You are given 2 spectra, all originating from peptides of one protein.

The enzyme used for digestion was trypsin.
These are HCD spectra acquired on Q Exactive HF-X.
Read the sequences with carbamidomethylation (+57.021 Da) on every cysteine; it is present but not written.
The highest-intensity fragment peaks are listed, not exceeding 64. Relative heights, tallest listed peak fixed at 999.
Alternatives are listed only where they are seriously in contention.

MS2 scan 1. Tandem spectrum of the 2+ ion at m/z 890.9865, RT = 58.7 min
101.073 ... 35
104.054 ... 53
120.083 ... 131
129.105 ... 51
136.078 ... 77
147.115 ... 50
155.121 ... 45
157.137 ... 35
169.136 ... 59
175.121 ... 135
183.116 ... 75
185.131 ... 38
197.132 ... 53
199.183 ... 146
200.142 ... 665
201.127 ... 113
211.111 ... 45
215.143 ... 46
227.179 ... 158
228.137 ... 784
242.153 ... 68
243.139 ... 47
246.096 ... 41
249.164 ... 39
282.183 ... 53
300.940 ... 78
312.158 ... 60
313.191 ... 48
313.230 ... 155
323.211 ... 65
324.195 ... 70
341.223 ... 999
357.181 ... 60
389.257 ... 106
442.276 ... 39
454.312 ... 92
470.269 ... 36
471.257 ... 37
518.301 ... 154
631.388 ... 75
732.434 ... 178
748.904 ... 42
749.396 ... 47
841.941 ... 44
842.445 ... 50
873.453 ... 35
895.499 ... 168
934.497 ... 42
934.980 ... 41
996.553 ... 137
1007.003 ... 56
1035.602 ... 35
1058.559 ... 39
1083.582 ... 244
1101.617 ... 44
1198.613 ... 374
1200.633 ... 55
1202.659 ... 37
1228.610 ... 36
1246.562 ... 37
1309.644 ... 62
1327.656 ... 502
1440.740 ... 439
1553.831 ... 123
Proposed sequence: NLLLEDSTYTIETLR, very strong, 99%
Labelled peaks: 136.078 -> immonium Y | 175.121 -> y(1) | 197.132 -> int TI-H2O | 199.183 -> int LL-CO | 200.142 -> a(2) | 211.111 -> b(2)-NH3 | 215.143 -> int TI | 227.179 -> int LL | 228.137 -> b(2) | 243.139 -> int LE | 313.230 -> a(3) | 323.211 -> b(3)-H2O | 324.195 -> b(3)-NH3 | 341.223 -> b(3) | 389.257 -> y(3) | 454.312 -> b(4) | 518.301 -> y(4) | 631.388 -> y(5) | 732.434 -> y(6) | 895.499 -> y(7) | 996.553 -> y(8) | 1083.582 -> y(9) | 1198.613 -> y(10) | 1309.644 -> y(11)-H2O | 1327.656 -> y(11) | 1440.740 -> y(12) | 1553.831 -> y(13)

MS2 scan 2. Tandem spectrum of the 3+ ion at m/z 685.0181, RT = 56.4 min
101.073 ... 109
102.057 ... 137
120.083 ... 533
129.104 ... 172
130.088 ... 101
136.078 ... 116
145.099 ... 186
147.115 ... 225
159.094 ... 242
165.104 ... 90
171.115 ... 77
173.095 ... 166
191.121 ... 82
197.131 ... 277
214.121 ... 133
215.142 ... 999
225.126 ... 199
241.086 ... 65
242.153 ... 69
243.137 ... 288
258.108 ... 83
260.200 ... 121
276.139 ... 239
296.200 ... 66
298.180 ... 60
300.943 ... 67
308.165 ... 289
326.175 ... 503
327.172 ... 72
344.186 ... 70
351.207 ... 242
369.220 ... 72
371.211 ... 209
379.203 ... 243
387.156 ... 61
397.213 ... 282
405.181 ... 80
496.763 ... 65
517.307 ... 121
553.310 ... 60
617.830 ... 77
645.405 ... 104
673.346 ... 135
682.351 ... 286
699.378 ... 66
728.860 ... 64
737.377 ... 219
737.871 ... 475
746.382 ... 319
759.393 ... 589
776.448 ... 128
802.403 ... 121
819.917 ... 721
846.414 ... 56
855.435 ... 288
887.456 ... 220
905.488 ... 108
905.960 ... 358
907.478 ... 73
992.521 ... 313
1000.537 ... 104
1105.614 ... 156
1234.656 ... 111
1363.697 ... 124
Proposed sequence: ELTAFQEELSEMKEQLK, very strong, 99%
Labelled peaks: 101.073 -> immonium Q | 102.057 -> a(1) | 120.083 -> immonium F | 129.104 -> y(1)-H2O | 130.088 -> y(1)-NH3 | 145.099 -> int TA-CO | 147.115 -> y(1) | 173.095 -> int TA | 215.142 -> a(2) | 225.126 -> b(2)-H2O | 242.153 -> int QL | 243.137 -> b(2) | 260.200 -> y(2) | 276.139 -> int FQ | 326.175 -> b(3)-H2O | 344.186 -> b(3) | 387.156 -> int QEE | 397.213 -> b(4)-H2O | 405.181 -> int FQE | 496.763 -> y(8)(2+) | 517.307 -> y(4) | 553.310 -> y(9)(2+) | 617.830 -> y(10)(2+) | 645.405 -> y(5) | 673.346 -> y(11)-H2O(2+) | 682.351 -> y(11)(2+) | 737.377 -> y(12)-H2O(2+) | 737.871 -> y(12)-NH3(2+) | 746.382 -> y(12)(2+) | 776.448 -> y(6) | 819.917 -> y(13)(2+) | 855.435 -> y(14)(2+) | 905.488 -> y(7) | 905.960 -> y(15)(2+) | 992.521 -> y(8) | 1105.614 -> y(9) | 1234.656 -> y(10) | 1363.697 -> y(11)

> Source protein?
Chromosome partition protein Smc (smc, A0A7Z8CXQ5, Carnobacterium divergens).

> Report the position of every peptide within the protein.
ELTAFQEELSEMKEQLK (247-263), NLLLEDSTYTIETLR (368-382).

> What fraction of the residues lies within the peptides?
32 out of 1192 residues (3%).